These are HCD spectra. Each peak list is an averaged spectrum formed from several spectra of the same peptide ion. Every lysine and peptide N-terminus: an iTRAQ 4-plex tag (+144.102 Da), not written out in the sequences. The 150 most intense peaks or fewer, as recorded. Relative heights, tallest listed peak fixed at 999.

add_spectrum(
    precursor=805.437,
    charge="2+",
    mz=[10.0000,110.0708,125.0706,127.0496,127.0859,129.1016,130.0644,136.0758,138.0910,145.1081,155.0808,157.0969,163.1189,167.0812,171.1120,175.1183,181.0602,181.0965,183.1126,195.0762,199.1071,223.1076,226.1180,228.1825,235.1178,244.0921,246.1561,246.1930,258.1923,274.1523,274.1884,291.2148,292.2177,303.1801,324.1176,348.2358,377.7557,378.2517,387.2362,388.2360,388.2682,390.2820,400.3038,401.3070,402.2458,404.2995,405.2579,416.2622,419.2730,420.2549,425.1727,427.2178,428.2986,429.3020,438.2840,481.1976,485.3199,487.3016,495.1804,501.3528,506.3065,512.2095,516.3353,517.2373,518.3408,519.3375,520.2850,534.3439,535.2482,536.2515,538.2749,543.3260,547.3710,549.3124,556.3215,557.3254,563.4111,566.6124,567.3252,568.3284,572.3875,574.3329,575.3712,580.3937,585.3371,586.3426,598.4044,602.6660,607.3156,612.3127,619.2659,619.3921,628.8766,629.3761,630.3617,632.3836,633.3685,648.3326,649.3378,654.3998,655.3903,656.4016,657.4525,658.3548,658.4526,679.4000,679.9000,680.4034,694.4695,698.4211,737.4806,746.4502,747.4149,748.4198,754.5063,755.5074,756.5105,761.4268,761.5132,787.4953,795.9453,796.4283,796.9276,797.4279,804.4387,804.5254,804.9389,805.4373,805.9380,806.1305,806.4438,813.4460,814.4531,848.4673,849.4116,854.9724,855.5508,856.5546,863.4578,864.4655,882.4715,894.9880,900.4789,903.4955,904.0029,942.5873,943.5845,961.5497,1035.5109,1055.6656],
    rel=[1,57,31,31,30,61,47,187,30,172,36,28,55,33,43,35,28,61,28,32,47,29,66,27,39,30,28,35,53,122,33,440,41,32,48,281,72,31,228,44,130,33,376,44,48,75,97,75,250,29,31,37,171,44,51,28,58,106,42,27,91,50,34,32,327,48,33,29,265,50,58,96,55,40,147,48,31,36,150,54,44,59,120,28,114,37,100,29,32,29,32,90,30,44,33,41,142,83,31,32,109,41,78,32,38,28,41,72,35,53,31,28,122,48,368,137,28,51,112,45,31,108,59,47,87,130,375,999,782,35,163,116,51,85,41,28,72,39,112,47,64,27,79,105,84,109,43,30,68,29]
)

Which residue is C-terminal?
The residue is lysine (K).

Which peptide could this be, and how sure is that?
#1 LGIFGDTEDVAGK - 0.99

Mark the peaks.
145.1081  intact tag
258.1923  b1
274.1884  y1-NH3
291.2148  y1
292.2177  y1 M+1
348.2358  y2
400.3038  a3
401.3070  a3 M+1
402.2458  y3-NH3
419.2730  y3
428.2986  b3
429.3020  b3 M+1
518.3408  y4
519.3375  y4 M+1
547.3710  a4
575.3712  b4
632.3836  b5
633.3685  y5
648.3326  y11^2
747.4149  b6
748.4198  b6 M+1
796.4283  parent-H2O^2
796.9276  parent-H2O^2 M+1
797.4279  parent-H2O^2 M+2
805.4373  parent^2
805.9380  parent^2 M+1
806.4438  parent^2 M+2
848.4673  b7
863.4578  y7
864.4655  y7 M+1
1035.5109  y9